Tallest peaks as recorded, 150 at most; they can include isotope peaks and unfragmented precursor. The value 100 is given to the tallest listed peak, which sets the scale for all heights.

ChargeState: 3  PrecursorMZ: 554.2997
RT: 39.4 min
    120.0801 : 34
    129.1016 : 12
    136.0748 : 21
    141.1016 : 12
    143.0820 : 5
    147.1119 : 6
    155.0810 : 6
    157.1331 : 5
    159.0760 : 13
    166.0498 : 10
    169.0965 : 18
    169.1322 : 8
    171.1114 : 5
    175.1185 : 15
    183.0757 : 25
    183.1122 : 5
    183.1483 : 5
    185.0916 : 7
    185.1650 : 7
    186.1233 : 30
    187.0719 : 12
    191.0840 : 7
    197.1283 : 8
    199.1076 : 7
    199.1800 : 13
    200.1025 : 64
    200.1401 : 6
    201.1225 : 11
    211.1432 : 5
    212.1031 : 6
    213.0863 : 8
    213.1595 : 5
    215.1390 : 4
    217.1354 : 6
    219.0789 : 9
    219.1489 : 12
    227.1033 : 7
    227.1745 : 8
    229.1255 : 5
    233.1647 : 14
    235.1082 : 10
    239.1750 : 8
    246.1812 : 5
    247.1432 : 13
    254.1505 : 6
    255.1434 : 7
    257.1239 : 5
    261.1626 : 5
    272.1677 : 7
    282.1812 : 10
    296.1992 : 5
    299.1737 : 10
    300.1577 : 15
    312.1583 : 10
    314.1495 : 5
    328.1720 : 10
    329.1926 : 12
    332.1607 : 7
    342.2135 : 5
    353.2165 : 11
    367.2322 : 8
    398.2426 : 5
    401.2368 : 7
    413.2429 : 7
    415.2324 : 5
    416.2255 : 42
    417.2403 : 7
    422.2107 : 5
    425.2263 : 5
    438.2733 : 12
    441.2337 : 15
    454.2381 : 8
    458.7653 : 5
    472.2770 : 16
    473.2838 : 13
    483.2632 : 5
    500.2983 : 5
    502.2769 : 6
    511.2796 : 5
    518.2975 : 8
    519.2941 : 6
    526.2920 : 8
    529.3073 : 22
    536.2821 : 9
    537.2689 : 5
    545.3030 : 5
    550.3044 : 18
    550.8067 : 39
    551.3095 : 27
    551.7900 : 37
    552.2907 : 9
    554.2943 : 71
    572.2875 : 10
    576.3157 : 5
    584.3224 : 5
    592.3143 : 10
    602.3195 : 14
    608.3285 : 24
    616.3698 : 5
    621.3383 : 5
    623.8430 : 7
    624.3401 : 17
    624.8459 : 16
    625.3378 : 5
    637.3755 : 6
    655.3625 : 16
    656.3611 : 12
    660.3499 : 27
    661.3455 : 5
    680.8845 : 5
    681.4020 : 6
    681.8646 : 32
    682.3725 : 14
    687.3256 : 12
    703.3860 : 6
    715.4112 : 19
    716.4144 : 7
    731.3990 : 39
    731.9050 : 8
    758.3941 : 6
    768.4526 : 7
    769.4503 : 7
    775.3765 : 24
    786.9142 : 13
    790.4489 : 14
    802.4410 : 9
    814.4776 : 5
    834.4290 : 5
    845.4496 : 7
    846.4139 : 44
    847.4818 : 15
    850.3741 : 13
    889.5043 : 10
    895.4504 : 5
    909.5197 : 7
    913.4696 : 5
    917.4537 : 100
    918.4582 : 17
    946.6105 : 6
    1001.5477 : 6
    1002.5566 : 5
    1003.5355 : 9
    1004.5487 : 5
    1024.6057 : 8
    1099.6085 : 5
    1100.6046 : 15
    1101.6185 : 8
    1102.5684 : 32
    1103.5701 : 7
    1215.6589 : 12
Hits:
1) AQVFLK[+57.0215]AADMLSGPR (90%)
PTMs: carbamidomethylation on K6; Calculated monoisotopic mass: 1659.8767 Da; Matched intensity: 41%; Bond coverage: 13 of 14; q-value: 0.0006; Protein match: Delta-1-pyrroline-5-carboxylate dehydrogenase, mitochondrial (Aldh4a1, Q8CHT0); Position in protein: 124-138; Protein's organism: Mus musculus; Precursor neutral mass: 1659.877 Da; Order not fixed by the main ion series: A1-Q2
Peak identities: 120.0801 -> Imm-F, 143.0820 -> int AA, 155.0810 -> int GP, 159.0760 -> int AD-CO, 175.1185 -> y1, 183.0757 -> b2-NH3, 183.1122 -> int LS-H2O, 187.0719 -> int AD, 200.1025 -> b2, 201.1225 -> int LS, 219.1489 -> int VF-CO, 247.1432 -> int VF, 255.1434 -> y2-NH3, 272.1677 -> y2, 299.1737 -> b3, 329.1926 -> y3, 416.2255 -> y4, 529.3073 -> y5, 551.7900 -> y10 2+, 552.2907 -> y10 2+ iso1, 608.3285 -> y11 2+, 660.3499 -> y6, 681.8646 -> y12 2+, 682.3725 -> y12 2+ iso1, 731.3990 -> y13 2+, 731.9050 -> y13 2+ iso1, 775.3765 -> y7, 786.9142 -> y14-NH3 2+, 846.4139 -> y8, 917.4537 -> y9, 918.4582 -> y9 iso1, 1001.5477 -> b9, 1002.5566 -> b9 iso1, 1102.5684 -> y10, 1103.5701 -> y10 iso1, 1215.6589 -> y11

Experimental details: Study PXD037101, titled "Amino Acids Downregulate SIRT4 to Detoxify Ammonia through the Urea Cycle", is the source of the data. The sample was obtained from Mus musculus. Sample conditions: material: liver; extract: carbamyl-lysine peptide immunoenrichment. Protein digestion was performed with trypsin. Peptides were fragmented with HCD and the spectra were recorded on Orbitrap Fusion Lumos.